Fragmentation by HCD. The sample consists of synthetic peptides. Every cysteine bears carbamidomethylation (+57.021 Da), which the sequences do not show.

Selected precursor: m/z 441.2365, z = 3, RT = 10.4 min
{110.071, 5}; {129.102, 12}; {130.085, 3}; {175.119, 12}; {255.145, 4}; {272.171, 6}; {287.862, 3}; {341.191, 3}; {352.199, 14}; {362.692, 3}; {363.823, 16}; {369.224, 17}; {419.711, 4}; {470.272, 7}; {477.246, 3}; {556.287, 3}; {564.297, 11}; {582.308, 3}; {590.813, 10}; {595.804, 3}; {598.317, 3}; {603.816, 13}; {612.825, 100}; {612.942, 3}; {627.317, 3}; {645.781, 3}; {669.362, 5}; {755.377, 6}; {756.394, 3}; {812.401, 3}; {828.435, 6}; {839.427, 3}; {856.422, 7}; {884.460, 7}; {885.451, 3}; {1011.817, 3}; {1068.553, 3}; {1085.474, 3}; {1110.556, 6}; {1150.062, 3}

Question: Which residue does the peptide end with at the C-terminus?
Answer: Arginine, i.e. R.

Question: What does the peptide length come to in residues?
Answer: It has 12 residues.

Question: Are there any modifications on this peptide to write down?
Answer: No.

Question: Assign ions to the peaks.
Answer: 175.119: y(1) +R; 272.171: y(2) +P; 369.224: y(3) +P; 470.272: y(4) +T; 669.362: y(6) +AQ; 884.460: y(8) +SQ; 564.297: y(10)^2 +SR; 612.825: y(11)^2 +P; 362.692: b(7)^2; 477.246: b(9)^2 +QT; 255.145: y(2)-17; 352.199: y(3)-17; 1110.556: y(10)-17; 603.816: y(11)-18^2; 341.191: PSR internal; 556.287: PSRSQ internal; 627.317: PSRSQA internal

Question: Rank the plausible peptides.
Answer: PPSRSQAQTPPR, very strong, 99%

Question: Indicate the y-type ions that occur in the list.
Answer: y1, y2, y3, y4, y6, y8, y10 and y11.

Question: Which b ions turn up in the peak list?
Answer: b7 and b9.

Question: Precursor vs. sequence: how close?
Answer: The m/z should be 441.2372 in theory, so the error is -1.6 ppm.

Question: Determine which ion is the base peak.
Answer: m/z 612.825: y(11)^2, the last 11 residues (PSRSQAQTPPR), charge 2+.